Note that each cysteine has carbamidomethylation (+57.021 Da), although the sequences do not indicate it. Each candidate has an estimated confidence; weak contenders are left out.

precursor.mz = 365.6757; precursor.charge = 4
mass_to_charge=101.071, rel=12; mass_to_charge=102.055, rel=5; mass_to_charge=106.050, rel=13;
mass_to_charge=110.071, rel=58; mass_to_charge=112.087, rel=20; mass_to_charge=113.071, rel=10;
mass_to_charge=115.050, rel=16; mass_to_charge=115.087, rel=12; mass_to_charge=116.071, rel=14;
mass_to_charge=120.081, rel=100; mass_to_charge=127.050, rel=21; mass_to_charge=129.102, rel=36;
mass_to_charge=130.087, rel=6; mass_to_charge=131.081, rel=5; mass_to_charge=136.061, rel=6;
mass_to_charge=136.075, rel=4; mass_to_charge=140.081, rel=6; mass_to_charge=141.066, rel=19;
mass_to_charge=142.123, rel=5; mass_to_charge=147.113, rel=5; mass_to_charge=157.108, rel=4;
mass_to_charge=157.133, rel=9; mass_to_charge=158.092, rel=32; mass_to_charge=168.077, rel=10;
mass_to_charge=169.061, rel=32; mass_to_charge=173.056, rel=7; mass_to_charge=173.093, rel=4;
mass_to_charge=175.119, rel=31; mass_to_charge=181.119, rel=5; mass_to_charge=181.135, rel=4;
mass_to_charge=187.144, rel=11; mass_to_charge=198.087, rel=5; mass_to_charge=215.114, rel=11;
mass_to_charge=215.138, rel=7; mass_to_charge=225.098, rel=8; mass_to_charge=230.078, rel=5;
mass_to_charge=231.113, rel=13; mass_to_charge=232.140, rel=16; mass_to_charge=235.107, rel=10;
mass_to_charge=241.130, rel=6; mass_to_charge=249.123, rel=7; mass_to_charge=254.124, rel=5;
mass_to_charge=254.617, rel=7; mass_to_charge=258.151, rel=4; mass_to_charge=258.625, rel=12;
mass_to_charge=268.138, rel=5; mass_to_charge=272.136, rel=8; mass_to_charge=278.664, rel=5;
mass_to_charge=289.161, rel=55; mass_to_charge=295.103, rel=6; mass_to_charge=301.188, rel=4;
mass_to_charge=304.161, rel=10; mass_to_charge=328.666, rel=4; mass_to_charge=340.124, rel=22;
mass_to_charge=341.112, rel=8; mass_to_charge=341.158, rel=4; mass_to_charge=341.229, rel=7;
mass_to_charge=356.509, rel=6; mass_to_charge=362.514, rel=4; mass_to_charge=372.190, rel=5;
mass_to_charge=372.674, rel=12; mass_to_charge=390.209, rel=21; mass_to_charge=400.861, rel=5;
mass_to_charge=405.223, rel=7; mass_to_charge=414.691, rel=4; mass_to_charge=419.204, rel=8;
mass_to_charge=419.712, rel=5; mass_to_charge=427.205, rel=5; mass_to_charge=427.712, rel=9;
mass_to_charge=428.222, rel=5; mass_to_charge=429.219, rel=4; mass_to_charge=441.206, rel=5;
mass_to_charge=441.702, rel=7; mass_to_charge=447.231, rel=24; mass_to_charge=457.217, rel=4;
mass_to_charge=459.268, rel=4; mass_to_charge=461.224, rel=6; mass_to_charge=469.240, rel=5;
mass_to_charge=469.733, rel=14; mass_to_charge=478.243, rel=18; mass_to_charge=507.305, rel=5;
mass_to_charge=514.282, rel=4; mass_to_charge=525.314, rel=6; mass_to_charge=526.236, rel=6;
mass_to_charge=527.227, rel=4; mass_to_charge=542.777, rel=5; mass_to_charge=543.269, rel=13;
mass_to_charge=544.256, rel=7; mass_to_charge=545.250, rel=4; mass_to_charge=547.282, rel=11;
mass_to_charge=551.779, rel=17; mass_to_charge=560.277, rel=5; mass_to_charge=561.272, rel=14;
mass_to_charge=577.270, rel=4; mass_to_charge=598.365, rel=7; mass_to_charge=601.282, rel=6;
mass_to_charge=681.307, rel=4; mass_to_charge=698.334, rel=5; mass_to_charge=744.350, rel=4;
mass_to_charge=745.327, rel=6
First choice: QGGDFTRHNGTGGR (very high, 99%)
Mods: none | Elemental formula: C58H90N24O21 | Calculated mass: 1458.6712 Da | Error: +1.7 ppm | Precursor neutral mass: 1458.674 Da | Cleavage: one end was not made by the enzyme
Fragment matches: 175.119 y1, 232.140 y2, 289.161 y3, 390.209 y4, 447.231 y5, 561.272 y6, 698.334 y7, 478.243 y9(2+), 551.779 y10(2+), 157.108 y1-H2O, 272.136 y3-NH3, 429.219 y5-H2O, 681.307 y7-NH3, 341.158 y7-NH3(2+), 419.204 y8-NH3(2+), 469.240 y9-H2O(2+), 469.733 y9-NH3(2+), 542.777 y10-H2O(2+), 168.077 b2-H2O, 169.061 b2-NH3, 225.098 b3-H2O, 340.124 b4-H2O, 341.112 b4-NH3, 745.327 b7-NH3, 372.674 b7-H2O(2+), 441.206 b8-H2O(2+), 527.227 b10-NH3(2+), 101.071 a1, 158.092 a2, 215.114 a3, 115.050 internal GG, 173.056 internal GD, 230.078 internal GGD, 231.113 internal FT-H2O, 249.123 internal FT, 405.223 internal FTR, 110.071 imm. H, 112.087 imm. R-NH3, 120.081 imm. F

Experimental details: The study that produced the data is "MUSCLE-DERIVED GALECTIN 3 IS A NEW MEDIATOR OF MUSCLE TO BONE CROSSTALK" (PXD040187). The biological material was derived from Mus musculus. The proteins underwent trypsin digestion. Recorded on Q Exactive.